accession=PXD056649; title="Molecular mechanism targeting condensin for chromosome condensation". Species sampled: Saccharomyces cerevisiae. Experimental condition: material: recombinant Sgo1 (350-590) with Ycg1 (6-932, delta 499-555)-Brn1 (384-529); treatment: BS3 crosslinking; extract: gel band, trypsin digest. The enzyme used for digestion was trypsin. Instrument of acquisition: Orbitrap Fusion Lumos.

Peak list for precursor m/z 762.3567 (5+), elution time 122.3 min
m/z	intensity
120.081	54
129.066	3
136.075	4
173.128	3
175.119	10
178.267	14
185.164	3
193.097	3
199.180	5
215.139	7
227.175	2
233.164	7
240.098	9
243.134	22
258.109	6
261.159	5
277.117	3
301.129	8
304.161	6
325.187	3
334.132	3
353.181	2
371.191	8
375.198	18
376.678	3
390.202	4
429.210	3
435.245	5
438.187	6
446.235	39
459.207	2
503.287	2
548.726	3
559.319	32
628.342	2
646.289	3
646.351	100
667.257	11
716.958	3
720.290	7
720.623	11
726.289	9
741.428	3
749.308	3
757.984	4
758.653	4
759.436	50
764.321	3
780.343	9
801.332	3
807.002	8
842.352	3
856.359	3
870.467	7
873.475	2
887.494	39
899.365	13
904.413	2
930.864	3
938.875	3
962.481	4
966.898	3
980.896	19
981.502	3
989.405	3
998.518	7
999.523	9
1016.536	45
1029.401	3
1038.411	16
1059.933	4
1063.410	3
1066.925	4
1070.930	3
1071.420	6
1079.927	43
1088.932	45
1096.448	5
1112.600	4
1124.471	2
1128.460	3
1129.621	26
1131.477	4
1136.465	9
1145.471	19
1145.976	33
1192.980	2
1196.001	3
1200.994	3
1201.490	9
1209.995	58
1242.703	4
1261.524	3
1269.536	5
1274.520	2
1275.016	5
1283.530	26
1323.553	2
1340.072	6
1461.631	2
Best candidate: YHHNDISNDSQSHFDYN(+0.98)TLEFIIEQLSIAAER
Conf.: 0.98
Runners-up: -
Calculated mass: 3806.7449 Da
Precursor mass error: +0.6 ppm
Share of listed intensity explained: 85%
Backbone bonds with an ion: 22 of 31
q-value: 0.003
Protein: Condensin complex subunit 3 (YCG1, Q06680)
Protein's organism: Saccharomyces cerevisiae
Measured neutral mass: 3806.747 Da
Assigned peaks: immonium F (120.081); immonium Y (136.075); y1 (175.119); internal II-CO (199.180); internal TL (215.139); internal II (227.175); internal FI-CO (233.164); internal EQ-H2O (240.098); internal LE (243.134); internal EQ (258.109); internal FI (261.159); internal EF (277.117); b2 (301.129); y2 (304.161); b5++ (334.132); internal IEQ-H2O (353.181); internal IEQ (371.191); y3 (375.198); internal LEF (390.202); y4-NH3 (429.210); y8-H2O++ (435.245); b3 (438.187); y4 (446.235); internal N(+0.98)TLE (459.207); internal LEFI (503.287); b9++ (548.726); y5 (559.319); y6-H2O (628.342); y6 (646.351); b5 (667.257); b18+++ (726.289); y7-H2O (741.428); y7 (759.436); b6 (780.343); b20+++ (807.002); y8-NH3 (870.467); y8 (887.494); b15++ (899.365); b16++ (980.896); y9-H2O (998.518); y9 (1016.536); b17-H2O++ (1029.401); b17++ (1038.411); b18-H2O++ (1079.927); b18++ (1088.932); b9 (1096.448); y10-NH3 (1112.600); y10 (1129.621); b19-H2O++ (1136.465); b19++ (1145.471); b19++ iso1 (1145.976); b20-H2O++ (1200.994); b20-NH3++ (1201.490); b20++ (1209.995); y11 (1242.703); b21-H2O++ (1274.520); b21-NH3++ (1275.016); b21++ (1283.530); b22++ (1340.072)